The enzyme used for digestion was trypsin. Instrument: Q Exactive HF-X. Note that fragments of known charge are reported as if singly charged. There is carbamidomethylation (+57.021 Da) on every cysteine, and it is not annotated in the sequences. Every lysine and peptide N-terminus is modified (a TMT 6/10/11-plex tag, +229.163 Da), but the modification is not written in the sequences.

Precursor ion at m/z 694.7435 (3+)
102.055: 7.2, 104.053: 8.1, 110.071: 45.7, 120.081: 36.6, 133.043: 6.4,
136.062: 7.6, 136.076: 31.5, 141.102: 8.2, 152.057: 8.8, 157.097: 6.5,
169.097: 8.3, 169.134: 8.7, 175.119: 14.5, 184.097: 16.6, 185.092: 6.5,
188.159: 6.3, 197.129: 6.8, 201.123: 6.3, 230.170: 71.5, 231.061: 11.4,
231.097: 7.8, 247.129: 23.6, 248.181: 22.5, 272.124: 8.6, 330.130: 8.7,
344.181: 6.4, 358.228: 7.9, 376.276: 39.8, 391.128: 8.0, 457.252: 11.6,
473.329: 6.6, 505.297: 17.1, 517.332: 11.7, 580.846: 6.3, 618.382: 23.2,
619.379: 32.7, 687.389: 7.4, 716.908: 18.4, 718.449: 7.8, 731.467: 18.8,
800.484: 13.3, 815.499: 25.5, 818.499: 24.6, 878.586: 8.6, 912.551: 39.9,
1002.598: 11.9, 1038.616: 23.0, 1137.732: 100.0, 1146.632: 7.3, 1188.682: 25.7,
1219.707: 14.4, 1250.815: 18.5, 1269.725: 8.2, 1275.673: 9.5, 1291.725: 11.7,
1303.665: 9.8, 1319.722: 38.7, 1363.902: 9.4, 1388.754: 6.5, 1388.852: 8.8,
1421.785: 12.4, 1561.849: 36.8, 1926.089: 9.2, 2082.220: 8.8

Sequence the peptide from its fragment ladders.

The precursor appears at m/z 694.7435 with charge 3+; its neutral mass is 2081.209 Da.

Beginning at water plus a proton (19.018), read the y ions from the C-terminus:
y1 376.276: +357.258 = K(+229.16)
y3 619.379: +243.103 = tentatively D + Q, or E + N, or G + W, order unknown
y4 718.449: +99.070 = V
y5 815.499: +97.050 = P
y6 912.551: +97.052 = P
The last y ion falls 1169.66 short of MH+, which corresponds to a gap, left open

b series, reading in from the N-terminus, initial value a proton (1.007):
b1 358.228: +357.221 = Q with the terminal +229.16
b2 505.297: +147.069 = F
b3 618.382: +113.085 = L/I
b4 731.467: +113.085 = L/I
b5 818.499: +87.032 = S

b 818.499 plus y 912.551 differs from the neutral mass plus two protons by 352.17 = a gap, left open

Putting the steps together: QFLLS[352.17 Da]PPV[243.103 Da]K. This is not a full sequence. L is written for L/I.

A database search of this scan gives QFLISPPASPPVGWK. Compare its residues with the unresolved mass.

PPAS accounts for the 352.17 gap (calc. 352.175).
GW accounts for the 243.103 gap (calc. 243.101).
The whole peptide comes to 2081.208 Da, against 2081.209 measured.

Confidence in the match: confident, 99%
Annotated peaks: 230.170 [whole tag]; 912.551 [y6]; 376.276 [y1]; 120.081 [immonium F]; 619.379 [y3]; 815.499 [y5]; 818.499 [b5]; 618.382 [b3]; 731.467 [b4]; 505.297 [b2]; 800.484 [b5-18]; 2082.220 [precursor]; 358.228 [b1]; 718.449 [y4]